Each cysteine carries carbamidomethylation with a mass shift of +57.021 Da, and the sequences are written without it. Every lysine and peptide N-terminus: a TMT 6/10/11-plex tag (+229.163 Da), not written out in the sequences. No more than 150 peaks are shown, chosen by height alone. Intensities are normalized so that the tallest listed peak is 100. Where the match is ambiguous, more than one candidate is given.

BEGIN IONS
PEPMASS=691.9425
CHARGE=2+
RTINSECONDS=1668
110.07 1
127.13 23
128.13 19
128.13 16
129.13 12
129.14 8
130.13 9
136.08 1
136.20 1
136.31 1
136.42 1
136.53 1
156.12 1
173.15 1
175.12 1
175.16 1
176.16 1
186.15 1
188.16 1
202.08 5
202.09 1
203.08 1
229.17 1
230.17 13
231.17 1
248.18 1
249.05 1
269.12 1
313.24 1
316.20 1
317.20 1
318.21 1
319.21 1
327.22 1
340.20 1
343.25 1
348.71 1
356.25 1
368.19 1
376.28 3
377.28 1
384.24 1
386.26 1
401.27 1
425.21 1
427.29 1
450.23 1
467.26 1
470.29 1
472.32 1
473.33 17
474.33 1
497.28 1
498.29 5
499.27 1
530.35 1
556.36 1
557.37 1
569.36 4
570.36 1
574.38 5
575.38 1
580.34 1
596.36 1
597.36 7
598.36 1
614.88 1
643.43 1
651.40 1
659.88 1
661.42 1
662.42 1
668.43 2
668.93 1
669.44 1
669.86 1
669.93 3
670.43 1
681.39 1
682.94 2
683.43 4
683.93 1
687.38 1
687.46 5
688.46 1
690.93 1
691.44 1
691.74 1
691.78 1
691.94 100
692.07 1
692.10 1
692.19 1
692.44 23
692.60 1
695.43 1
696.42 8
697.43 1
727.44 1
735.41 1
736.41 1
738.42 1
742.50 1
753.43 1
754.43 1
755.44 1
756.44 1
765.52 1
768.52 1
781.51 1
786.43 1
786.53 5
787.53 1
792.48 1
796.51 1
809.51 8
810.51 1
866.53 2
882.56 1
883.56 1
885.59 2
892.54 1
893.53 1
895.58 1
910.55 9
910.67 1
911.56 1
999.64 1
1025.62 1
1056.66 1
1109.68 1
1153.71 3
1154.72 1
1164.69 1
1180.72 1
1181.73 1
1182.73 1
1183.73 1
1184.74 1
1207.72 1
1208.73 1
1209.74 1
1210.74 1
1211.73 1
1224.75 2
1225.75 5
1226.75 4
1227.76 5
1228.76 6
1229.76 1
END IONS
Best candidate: PGNVVLTPK, secure
Calculated mass: 1381.8699 Da; Bonds covered: 8 of 8; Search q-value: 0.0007; Stretches of unproven order: none
Fragment matches: 127.13 [reporter], 128.13 [reporter], 128.13 [reporter], 129.13 [reporter], 129.14 [reporter], 130.13 [reporter], 230.17 [intact tag], 231.17 [intact tag isotope], 327.22 [b1+], 356.25 [a2+], 376.28 [y1+], 377.28 [y1+ isotope], 384.24 [b2+], 470.29 [a3+], 473.33 [y2+], 474.33 [y2+ isotope], 498.29 [b3+], 556.36 [y3-H2O+], 557.37 [y3-H2O+ isotope], 569.36 [a4+], 570.36 [a4+ isotope], 574.38 [y3+], 575.38 [y3+ isotope], 597.36 [b4+], 598.36 [b4+ isotope], 668.43 [a5+], 669.44 [y4-H2O+], 682.94 [precursor-H2O++], 683.43 [precursor-NH3++], 683.93 [precursor-NH3++ isotope], 687.46 [y4+], 688.46 [y4+ isotope], 691.94 [precursor++], 696.42 [b5+], 697.43 [b5+ isotope], 768.52 [y5-H2O+], 781.51 [a6+], 786.53 [y5+], 787.53 [y5+ isotope], 792.48 [b6-NH3+], 809.51 [b6+], 810.51 [b6+ isotope], 882.56 [a7+], 883.56 [a7+ isotope], 885.59 [y6+], 892.54 [b7-H2O+], 893.53 [b7-NH3+], 910.55 [b7+], 911.56 [b7+ isotope], 999.64 [y7+], 1056.66 [y8+]

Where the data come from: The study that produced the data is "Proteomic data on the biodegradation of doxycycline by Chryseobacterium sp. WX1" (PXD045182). Sample: Chryseobacterium sp. P567. Conditions of this sample: strain: WX1; material: cells; time: 24 h; medium: doxycycline degradation medium. Proteins were proteolysed with trypsin. Acquired on Orbitrap Exploris 480 with HCD.